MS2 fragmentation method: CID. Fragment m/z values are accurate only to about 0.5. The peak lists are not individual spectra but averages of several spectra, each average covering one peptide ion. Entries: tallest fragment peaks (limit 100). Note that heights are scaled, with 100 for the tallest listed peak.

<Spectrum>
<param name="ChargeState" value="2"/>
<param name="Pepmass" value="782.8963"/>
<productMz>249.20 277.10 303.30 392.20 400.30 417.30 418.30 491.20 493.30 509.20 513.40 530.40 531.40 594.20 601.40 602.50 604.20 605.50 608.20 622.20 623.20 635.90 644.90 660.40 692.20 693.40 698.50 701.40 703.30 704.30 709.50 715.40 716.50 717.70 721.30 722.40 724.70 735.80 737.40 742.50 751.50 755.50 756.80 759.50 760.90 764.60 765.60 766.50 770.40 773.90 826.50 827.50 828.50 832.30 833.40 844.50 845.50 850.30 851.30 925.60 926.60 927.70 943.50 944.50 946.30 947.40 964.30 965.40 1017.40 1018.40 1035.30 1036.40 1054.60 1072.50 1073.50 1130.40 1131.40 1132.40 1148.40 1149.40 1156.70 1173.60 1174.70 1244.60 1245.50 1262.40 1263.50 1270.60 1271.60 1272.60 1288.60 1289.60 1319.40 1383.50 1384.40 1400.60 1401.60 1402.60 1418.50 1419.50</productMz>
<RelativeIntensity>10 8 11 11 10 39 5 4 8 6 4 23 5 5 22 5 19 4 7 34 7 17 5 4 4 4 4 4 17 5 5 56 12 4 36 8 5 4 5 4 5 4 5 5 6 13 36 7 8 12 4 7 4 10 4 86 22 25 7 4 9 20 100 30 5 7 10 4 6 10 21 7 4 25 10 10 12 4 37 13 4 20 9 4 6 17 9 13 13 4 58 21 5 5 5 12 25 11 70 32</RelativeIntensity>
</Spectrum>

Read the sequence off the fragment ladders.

Precursor: m/z 782.8963; charge: 2+; neutral mass: 1563.778 Da.

y ladder from the C-terminus, baseline water + proton = 19.018:
y? 303.30: +284.28 = possibly F + H, or H + M(+15.99), or K/Q + R
y? 417.30: +114.00 = N
y? 530.40: +113.10 = L/I
y? 601.40: +71.00 = A
y? 715.40: +114.00 = N
y? 844.50: +129.10 = E
y? 943.50: +99.00 = V
y? 1072.50: +129.00 = E
y? 1173.60: +101.10 = T
y? 1288.60: +115.00 = D
Final y -> MH+: 276.19 = possibly E + F, or E + M(+15.99), or L/I + Y

b series read N-terminus first; origin at a proton (1.007):
b2 277.10: +276.09 = possibly E + F, or E + M(+15.99), or L/I + Y
b3 392.20: +115.10 = D
b4 493.30: +101.10 = T
b5 622.20: +128.90 = E
b6 721.30: +99.10 = V
b7 850.30: +129.00 = E
b8 964.30: +114.00 = N
b9 1035.30: +71.00 = A
b10 1148.40: +113.10 = L/I
b11 1262.40: +114.00 = N
b? 1418.50: +156.10 = possibly R, or G + V
Difference between MH+ less water and the last b ion: 128.27 = K/Q

So far the sequence reads [276.09]DTEVENALN[156.10](K/Q), with masses in place of the unread parts. I and L are not distinguished.

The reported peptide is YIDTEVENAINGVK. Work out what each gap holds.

276.09 = YI (calculated 276.147)
156.10 = GV (calculated 156.090)
Peptide mass: 1563.778 Da (calculated).

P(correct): 0.99
Fragment annotation:
- 303.30: y3
- 417.30: y4
- 530.40: y5
- 601.40: y6
- 715.40: y7
- 844.50: y8
- 943.50: y9
- 1072.50: y10
- 1173.60: y11
- 1288.60: y12
- 644.90: y12 2+
- 701.40: y13 2+
- 277.10: b2
- 392.20: b3
- 493.30: b4
- 622.20: b5
- 721.30: b6
- 850.30: b7
- 964.30: b8
- 1035.30: b9
- 1148.40: b10
- 1262.40: b11
- 1418.50: b13
- 400.30: y4-NH3
- 826.50: y8-H2O
- 925.60: y9-H2O
- 1054.60: y10-H2O
- 1270.60: y12-H2O
- 1271.60: y12-NH3
- 635.90: y12-H2O 2+
- 604.20: b5-H2O
- 703.30: b6-H2O
- 832.30: b7-H2O
- 946.30: b8-H2O
- 947.40: b8-NH3
- 1017.40: b9-H2O
- 1018.40: b9-NH3
- 1130.40: b10-H2O
- 1131.40: b10-NH3
- 1244.60: b11-H2O
- 1245.50: b11-NH3
- 1400.60: b13-H2O
- 249.20: a2
- 594.20: a5
- 693.40: a6
- 1401.60: y13 or b13-NH3
- 773.90: precursor-H2O 2+
- 418.30: y4 isotope
- 531.40: y5 isotope
- 602.50: y6 isotope
- 623.20: b5 isotope
- 704.30: b6-H2O isotope
- 716.50: y7 isotope
- 722.40: b6 isotope
- 833.40: b7-H2O isotope
- 845.50: y8 isotope
- 851.30: b7 isotope
- 944.50: y9 isotope
- 965.40: b8 isotope
- 1036.40: b9 isotope
- 1073.50: y10 isotope
- 1132.40: b10-NH3 isotope
- 1149.40: b10 isotope
- 1174.70: y11 isotope
- 1263.50: b11 isotope
- 1272.60: y12-NH3 isotope
- 1289.60: y12 isotope
- 1419.50: b13 isotope